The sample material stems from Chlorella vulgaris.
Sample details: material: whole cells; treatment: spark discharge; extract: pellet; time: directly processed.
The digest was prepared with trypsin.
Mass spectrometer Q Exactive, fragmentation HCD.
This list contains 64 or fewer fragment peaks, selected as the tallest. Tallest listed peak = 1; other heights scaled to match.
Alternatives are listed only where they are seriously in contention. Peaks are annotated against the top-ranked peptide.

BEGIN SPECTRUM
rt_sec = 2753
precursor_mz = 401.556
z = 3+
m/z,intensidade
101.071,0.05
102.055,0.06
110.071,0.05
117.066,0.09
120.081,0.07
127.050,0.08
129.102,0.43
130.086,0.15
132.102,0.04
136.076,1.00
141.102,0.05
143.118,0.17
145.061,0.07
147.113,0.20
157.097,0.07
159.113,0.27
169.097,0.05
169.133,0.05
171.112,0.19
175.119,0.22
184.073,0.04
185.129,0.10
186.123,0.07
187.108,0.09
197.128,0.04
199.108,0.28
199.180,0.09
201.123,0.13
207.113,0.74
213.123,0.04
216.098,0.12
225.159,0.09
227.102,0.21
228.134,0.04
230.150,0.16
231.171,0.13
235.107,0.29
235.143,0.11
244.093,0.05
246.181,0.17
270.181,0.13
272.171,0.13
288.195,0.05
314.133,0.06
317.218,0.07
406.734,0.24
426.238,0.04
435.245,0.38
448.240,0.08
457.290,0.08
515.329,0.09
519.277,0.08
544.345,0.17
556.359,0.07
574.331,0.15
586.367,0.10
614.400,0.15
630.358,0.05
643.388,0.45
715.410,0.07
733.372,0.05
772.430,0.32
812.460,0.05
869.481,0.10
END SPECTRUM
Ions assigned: 102.06 E immonium; 136.08 Y immonium; 159.11 int SV-CO; 169.10 int SV-H2O; 169.13 int VP-CO; 175.12 y1; 187.11 int SV; 197.13 int VP; 199.11 int PE-CO; 207.11 a2; 227.10 int PE; 235.11 b2; 272.17 y2; 314.13 int PES; 426.24 y7-H2O 2+; 435.25 y7 2+; 457.29 y3; 556.36 y4; 643.39 y5; 772.43 y6; 869.48 y7
Candidate: AYVPESVK(cam)PR
How sure: very likely, 90%
Other candidates: n/a
Chemical formula: C54H87N15O16
Matched intensity: 52%
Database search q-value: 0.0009
Protein: Uncharacterized protein (D9Q98_001600, A0A9D4TUM8)
Organism: Chlorella vulgaris
Measured neutral mass: 1201.646 Da